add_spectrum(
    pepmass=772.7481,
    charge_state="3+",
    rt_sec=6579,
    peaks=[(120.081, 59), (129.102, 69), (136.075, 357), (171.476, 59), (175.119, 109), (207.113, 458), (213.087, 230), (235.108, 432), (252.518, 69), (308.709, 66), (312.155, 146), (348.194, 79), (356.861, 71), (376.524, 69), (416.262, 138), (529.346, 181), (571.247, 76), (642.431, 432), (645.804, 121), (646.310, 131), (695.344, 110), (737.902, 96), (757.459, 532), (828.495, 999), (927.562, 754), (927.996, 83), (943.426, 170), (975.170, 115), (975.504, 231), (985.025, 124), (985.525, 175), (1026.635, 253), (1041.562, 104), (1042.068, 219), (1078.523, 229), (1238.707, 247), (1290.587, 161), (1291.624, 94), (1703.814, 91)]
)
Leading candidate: YALNEKPFN[Deamidated]PDVVADLIQLR, favoured, 70%; alternatively YALN[Deamidated]EKPFNPDVVADLIQLR, outside chance, 25%
Neutral mass: 2315.222 Da
Fragment assignments (best match):
828.495: y7
927.562: y8
757.459: y6
207.113: a2
642.431: y5
235.108: b2
136.075: immonium Y
1026.635: y9
1238.707: y11
213.087: int. N[Deamidated]P
1078.523: b9
1042.068: y18++ 13C
529.346: y4
985.525: y17++ 13C
312.155: int. PDV
416.262: y3
646.310: b11++ 13C
985.025: y17++
645.804: b11++
695.344: b12++
175.119: y1
1041.562: y18++
927.996: y16++
348.194: b3
120.081: immonium F

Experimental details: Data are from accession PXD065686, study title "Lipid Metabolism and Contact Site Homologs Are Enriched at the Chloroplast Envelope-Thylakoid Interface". Taxon: Lathyrus oleraceus. Enzymatic digestion was performed using trypsin. The spectra were recorded on Orbitrap Eclipse.